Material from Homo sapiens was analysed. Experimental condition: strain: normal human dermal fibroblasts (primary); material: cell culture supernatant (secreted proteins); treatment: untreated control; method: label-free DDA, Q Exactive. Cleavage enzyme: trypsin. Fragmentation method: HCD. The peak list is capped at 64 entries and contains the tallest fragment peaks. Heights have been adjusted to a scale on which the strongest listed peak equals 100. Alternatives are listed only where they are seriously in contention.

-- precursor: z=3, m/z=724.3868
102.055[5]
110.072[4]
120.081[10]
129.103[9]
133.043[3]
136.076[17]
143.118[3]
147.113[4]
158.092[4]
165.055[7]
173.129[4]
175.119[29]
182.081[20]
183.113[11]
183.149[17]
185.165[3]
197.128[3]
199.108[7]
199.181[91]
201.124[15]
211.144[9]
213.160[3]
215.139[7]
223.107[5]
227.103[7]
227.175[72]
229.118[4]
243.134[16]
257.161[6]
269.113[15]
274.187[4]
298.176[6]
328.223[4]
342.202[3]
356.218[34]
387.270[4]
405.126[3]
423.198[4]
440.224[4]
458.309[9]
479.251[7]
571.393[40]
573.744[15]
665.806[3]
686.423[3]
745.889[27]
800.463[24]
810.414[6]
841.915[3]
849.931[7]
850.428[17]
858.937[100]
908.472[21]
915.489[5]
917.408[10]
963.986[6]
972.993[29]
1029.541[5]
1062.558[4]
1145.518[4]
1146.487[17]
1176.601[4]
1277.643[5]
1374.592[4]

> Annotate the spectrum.
imm. E at 102.055, imm. F at 120.081, y1-NH3 at 158.092, y1 at 175.119, internal LV-CO at 185.165, internal VP at 197.128, internal PE-CO at 199.108, a2 at 199.181, internal EV-CO at 201.124, internal LV at 213.160, internal LE-CO at 215.139, internal PE at 227.103, b2 at 227.175, internal EV at 229.118, internal LE at 243.134, y2-NH3 at 257.161, y2 at 274.187, a3 at 328.223, internal LEV at 342.202, b3 at 356.218, y3 at 387.270, internal PEGR at 440.224, y4 at 458.309, y5 at 571.393, y6 at 686.423, y13++ at 745.889, y7 at 800.463, y14++ at 810.414, y15-H2O++ at 849.931, y15-NH3++ at 850.428, y15++ at 858.937, y16++ at 908.472, y8 at 915.489, y17-H2O++ at 963.986, y17++ at 972.993, y18++ at 1029.541, y9 at 1062.558, y10 at 1176.601, y11 at 1277.643

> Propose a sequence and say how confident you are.
LLEVPEGRTNFDNDIALVR
Estimated confidence: 99%
Other possibilities: none in contention

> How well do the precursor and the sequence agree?
The expected m/z is 724.3867, making the error +0.2 ppm.

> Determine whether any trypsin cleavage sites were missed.
Cleavage was missed after R8, for a total of 1.